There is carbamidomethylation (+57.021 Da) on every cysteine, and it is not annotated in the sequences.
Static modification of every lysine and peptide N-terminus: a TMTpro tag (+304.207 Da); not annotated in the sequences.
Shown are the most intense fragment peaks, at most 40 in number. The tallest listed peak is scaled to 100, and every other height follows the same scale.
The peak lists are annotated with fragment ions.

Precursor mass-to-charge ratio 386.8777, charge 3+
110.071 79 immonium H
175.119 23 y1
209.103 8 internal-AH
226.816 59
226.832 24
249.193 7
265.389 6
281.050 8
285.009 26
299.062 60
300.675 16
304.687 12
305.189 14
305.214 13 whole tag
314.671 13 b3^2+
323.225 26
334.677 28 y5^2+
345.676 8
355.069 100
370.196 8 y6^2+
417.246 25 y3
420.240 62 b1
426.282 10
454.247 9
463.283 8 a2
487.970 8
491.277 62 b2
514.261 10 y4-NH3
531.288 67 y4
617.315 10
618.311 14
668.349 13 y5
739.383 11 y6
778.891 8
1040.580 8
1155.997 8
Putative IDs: {"DAHNLER": "confident, 99%"}
Modifications: only the fixed ones | Molecular formula: C42[13C]7H80N14[15N]2O16 | Precursor mass error: -0.1 ppm | Cleavages seen: 5 of 6 | Source protein: Cell division inhibitor SULA (sulA, Q6ML18) | Residues: 325-331 | Species: Bdellovibrio bacteriovorus | Order not shown by the fragments: L5-E6

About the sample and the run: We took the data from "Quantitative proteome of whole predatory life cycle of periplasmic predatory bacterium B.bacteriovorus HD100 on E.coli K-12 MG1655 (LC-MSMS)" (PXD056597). The material is from Bdellovibrio bacteriovorus HD100. Conditions of this sample: strain: HD100 and K-12 MG1655; material: cell pellet; genotype: wild type; medium: Ca/HEPES buffer. Protein digestion was performed with trypsin. What were the spectra measured on? Orbitrap Fusion Lumos.